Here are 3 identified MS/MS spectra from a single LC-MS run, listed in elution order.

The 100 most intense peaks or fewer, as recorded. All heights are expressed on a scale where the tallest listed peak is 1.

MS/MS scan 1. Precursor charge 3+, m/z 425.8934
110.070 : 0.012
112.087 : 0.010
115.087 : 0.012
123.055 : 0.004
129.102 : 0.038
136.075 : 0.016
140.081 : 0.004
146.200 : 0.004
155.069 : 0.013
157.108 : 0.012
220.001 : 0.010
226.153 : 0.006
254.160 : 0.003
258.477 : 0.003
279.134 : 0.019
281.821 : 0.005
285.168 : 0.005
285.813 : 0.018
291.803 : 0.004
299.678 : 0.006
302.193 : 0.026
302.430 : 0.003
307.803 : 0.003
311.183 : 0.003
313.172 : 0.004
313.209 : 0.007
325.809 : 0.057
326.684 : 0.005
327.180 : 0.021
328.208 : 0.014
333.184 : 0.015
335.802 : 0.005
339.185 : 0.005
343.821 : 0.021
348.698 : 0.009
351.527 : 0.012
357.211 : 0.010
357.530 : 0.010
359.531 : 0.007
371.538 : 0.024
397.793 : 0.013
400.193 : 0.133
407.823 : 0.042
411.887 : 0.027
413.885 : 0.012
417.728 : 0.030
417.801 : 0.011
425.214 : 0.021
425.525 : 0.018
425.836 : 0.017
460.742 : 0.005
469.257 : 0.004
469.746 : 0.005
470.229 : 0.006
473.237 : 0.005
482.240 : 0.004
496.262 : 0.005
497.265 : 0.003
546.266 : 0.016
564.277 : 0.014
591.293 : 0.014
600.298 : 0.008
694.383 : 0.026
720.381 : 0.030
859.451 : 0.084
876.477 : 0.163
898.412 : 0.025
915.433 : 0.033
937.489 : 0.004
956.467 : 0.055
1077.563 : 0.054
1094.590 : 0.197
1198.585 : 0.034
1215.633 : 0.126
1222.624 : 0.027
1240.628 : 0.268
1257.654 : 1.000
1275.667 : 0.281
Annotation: {"112.087": "immonium R-NH3", "136.075": "immonium Y", "279.134": "y2", "285.168": "b2", "400.193": "b3", "546.266": "y4-H2O", "564.277": "y4", "694.383": "b5-H2O", "720.381": "y5", "859.451": "y6-NH3", "876.477": "y6", "1077.563": "b8-NH3", "1094.590": "b8", "1275.667": "precursor"}
Interpretation: RQDRRERPY
Confidence: 95%
PTMs: none | From protein: RNA-binding protein FUS (FUS, P35637) | Protein positions: 518-526 | Measured neutral mass: 1274.658 Da

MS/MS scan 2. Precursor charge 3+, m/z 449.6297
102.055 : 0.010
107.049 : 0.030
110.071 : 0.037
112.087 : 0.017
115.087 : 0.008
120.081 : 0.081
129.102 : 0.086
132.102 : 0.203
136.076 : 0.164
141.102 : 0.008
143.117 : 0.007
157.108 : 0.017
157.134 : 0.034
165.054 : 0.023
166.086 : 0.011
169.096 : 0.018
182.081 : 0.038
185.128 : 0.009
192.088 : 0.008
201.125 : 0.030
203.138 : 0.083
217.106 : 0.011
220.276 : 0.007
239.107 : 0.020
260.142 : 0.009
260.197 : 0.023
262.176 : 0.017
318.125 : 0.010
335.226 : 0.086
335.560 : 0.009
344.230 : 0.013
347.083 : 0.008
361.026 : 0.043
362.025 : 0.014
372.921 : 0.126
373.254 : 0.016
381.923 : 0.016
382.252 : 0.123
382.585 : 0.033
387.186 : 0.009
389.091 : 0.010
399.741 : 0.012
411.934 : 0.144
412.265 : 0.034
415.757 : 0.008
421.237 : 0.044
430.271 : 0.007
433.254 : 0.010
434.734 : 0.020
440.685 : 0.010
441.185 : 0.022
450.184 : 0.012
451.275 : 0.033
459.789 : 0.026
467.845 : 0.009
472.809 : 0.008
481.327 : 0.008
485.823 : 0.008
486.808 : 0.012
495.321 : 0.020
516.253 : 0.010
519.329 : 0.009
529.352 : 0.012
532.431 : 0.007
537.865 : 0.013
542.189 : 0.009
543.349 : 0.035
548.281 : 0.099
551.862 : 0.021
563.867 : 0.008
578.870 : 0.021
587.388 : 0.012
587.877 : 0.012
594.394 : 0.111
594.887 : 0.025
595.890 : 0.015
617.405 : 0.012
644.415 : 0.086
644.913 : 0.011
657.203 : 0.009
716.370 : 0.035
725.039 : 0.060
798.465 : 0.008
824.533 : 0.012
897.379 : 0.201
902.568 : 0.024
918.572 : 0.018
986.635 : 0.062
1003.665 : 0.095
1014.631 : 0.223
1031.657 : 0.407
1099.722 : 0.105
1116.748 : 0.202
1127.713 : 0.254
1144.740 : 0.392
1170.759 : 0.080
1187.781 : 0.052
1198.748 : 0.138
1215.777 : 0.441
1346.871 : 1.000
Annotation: {"112.087": "immonium R-NH3", "132.102": "y1", "185.128": "y2-H2O", "203.138": "y2", "262.176": "b4^2+", "412.265": "internal-RAAL", "415.757": "b7-NH3^2+", "451.275": "b8-NH3^2+", "459.789": "b8^2+", "563.867": "b10-H2O^2+", "824.533": "y8", "918.572": "b8", "1003.665": "a9", "1014.631": "b9-NH3", "1031.657": "b9", "1116.748": "a10", "1127.713": "b10-NH3", "1144.740": "b10", "1187.781": "a11", "1198.748": "b11-NH3", "1215.777": "b11", "1346.871": "precursor"}
Interpretation: RPLRPRAALLAL
Confidence: 90%
PTMs: none | From protein: Alpha-L-iduronidase (IDUA, P35475) | Protein positions: 2-13 | Measured neutral mass: 1345.867 Da

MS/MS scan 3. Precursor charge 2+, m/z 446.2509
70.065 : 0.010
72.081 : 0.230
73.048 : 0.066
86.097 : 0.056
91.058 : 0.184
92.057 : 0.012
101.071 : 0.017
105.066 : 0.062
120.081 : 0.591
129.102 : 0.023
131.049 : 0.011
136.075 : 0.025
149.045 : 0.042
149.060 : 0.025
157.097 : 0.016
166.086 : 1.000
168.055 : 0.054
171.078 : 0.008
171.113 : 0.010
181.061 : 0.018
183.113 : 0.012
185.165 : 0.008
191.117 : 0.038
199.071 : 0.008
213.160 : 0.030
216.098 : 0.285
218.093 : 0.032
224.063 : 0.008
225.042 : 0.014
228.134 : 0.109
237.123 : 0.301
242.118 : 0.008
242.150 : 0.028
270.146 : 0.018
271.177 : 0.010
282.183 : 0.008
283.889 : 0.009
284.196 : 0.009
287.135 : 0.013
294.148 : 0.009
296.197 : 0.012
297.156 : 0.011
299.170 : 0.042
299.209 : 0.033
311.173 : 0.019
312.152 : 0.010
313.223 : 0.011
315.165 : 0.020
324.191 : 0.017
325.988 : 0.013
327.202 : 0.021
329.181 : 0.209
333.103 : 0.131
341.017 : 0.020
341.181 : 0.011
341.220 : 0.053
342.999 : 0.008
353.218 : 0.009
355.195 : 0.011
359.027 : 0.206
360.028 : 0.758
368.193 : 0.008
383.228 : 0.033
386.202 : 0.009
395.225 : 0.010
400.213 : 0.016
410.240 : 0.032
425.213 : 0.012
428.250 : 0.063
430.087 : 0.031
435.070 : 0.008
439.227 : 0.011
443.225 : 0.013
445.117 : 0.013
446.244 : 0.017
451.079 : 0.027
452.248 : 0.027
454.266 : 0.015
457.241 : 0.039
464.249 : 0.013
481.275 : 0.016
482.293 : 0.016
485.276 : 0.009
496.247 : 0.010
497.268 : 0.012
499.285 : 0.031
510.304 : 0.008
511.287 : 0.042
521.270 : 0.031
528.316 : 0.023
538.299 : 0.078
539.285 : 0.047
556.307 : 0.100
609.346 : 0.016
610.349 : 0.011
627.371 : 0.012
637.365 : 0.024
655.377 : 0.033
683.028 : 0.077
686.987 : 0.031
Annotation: {"72.081": "immonium V", "86.097": "immonium L/I", "101.071": "immonium Q", "120.081": "immonium F", "129.102": "internal-GV-CO", "157.097": "internal-GV", "166.086": "y1", "171.113": "internal-VA", "185.165": "internal-LV-CO", "199.071": "b2-NH3", "213.160": "internal-LV", "216.098": "b2", "228.134": "internal-VAG", "237.123": "y2", "242.150": "internal-QL", "284.196": "internal-LVA", "299.170": "internal-AGVA", "311.173": "b3-H2O", "312.152": "b3-NH3", "327.202": "internal-VAGV", "329.181": "b3", "341.220": "internal-QLV", "410.240": "b4-H2O", "428.250": "b4", "464.249": "y5", "481.275": "b5-H2O", "499.285": "b5", "528.316": "a6", "538.299": "b6-H2O", "539.285": "b6-NH3", "556.307": "b6", "637.365": "b7-H2O", "655.377": "b7"}
Interpretation: SQLVAGVAF
Confidence: 95%
PTMs: none | From protein: T-complex protein 1 subunit eta (CCT7, Q99832) | Protein positions: 208-216 | Measured neutral mass: 890.487 Da

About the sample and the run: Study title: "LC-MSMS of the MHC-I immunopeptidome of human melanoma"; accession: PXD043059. Source species: Homo sapiens. Conditions of this sample: extract: MHC class I immunoprecipitated peptides. Undigested sample; no protease applied. Data acquired on orbitrap.